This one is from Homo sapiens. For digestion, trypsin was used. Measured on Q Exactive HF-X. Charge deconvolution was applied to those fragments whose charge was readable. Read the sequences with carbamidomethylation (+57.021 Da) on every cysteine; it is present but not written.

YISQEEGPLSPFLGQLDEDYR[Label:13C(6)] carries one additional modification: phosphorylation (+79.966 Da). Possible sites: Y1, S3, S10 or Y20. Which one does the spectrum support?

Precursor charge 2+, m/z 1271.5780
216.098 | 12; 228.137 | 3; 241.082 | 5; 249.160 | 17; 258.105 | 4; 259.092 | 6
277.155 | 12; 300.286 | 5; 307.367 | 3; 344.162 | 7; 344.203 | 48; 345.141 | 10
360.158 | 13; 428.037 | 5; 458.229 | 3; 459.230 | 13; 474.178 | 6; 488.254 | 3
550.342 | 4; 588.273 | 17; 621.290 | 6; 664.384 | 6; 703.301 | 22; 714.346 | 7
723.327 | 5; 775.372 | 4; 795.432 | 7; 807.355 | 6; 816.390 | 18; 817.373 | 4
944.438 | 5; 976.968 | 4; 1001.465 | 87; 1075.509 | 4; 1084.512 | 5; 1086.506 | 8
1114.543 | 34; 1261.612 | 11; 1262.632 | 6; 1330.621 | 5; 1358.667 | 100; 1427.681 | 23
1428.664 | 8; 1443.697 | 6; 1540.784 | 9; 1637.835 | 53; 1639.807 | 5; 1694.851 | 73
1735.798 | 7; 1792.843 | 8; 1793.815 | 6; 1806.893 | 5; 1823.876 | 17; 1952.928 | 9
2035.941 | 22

YISQEEGPLS[Phospho]PFLGQLDEDYR[Label:13C(6)], modified at S10. b5 at 621.290, y14 at 1735.798 and y15 at 1792.843 will fit S10 but will not fit S3. Fits S10, not Y1: b2 at 277.155, y14 at 1735.798 and y15 at 1792.843. The signal assigned to y2 at 344.203, y8 at 1001.465 and y11 at 1358.667 is compatible with S10 and not with Y20.

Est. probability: 0.99
Peak identities: y11 at 1358.667 | y8 at 1001.465 | y15-H3PO4 at 1694.851 | y14-H3PO4 at 1637.835 | y2 at 344.203 | y9 at 1114.543 | y12-H3PO4 at 1427.681 | y5 at 703.301 | y6 at 816.390 | y4 at 588.273 | y16-H3PO4 at 1823.876 | a2 at 249.160 | y3 at 459.230 | internal SQ at 216.098 | b2 at 277.155 | y10 at 1261.612 | internal SQE at 345.141 | y13-H3PO4 at 1540.784 | y17-H3PO4 at 1952.928 | b10-H3PO4 at 1086.506 | y15 at 1792.843 | y12-H3PO4++ at 714.346 | y14 at 1735.798 | b5 at 621.290 | internal EE at 259.092 | b7 at 807.355 | b12-H3PO4 at 1330.621 | y7 at 944.438 | internal EE-H2O at 241.082 | y19-H3PO4++ at 1084.512 | y17-H3PO4++ at 976.968 | internal ISQE at 458.229